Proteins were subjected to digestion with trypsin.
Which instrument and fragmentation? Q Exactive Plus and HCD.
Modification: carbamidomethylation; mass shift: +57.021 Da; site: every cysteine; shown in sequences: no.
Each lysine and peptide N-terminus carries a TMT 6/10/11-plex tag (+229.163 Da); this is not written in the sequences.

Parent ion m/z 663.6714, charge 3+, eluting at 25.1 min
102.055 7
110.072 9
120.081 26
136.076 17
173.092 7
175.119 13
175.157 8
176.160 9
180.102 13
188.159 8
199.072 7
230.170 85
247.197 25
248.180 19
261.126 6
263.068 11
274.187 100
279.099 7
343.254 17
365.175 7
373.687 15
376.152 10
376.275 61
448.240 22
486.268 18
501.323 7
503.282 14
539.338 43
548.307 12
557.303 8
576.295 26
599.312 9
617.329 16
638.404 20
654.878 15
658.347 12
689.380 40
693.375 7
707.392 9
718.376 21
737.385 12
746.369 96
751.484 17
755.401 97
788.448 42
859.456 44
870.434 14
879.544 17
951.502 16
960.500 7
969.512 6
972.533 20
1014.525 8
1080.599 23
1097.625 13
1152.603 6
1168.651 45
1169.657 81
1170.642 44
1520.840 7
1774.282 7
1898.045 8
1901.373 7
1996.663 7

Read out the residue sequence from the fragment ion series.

The precursor ion (m/z 663.6714, charge 3+) has a neutral mass of 1987.992 Da.

Here is the y series, read from the C-terminus and starting from water plus a proton (19.018):
y1 175.119: +156.101 = R
y2 274.187: +99.068 = V
y4 486.268: +212.081 = a gap, perhaps D + P
y5 557.303: +71.035 = A
y6 658.347: +101.044 = T
y7 755.401: +97.054 = P
y8 870.434: +115.033 = D
From the final y ion to the full peptide (MH+): 1118.57 = residues left unassigned

b series | from N-terminus | start H+ (1.007):
b1 343.254: +342.247 = L/I with the terminal +229.16
b2 503.282: +160.028 = C(+57.02)
b3 617.329: +114.047 = N
b4 746.369: +129.040 = E
b5 859.456: +113.087 = L/I
b6 972.533: +113.077 = L/I

From b 972.533, y 870.434 and the neutral mass: 147.04 = M(+15.99)

These singly charged ions give only part of the sequence: LCNELLM[Oxidation]DPTA{212.081}VR. Any L could be I.

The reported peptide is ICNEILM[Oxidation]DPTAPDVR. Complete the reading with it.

212.081: PD, 212.080 by calculation
Whole peptide: calculated 1987.991 Da, measured 1987.992.

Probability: 99%
What each peak is: 102.055 [E immonium] | 175.119 [y1+] | 230.170 [tag ion] | 274.187 [y2+] | 343.254 [b1+] | 376.152 [internal LM[Oxidation]D] | 486.268 [y4+] | 503.282 [b2+] | 557.303 [y5+] | 599.312 [b3-H2O+] | 617.329 [b3+] | 658.347 [y6+] | 718.376 [a4+] | 737.385 [y7-H2O+] | 746.369 [b4+] | 755.401 [y7+] | 859.456 [b5+] | 870.434 [y8+] | 972.533 [b6+]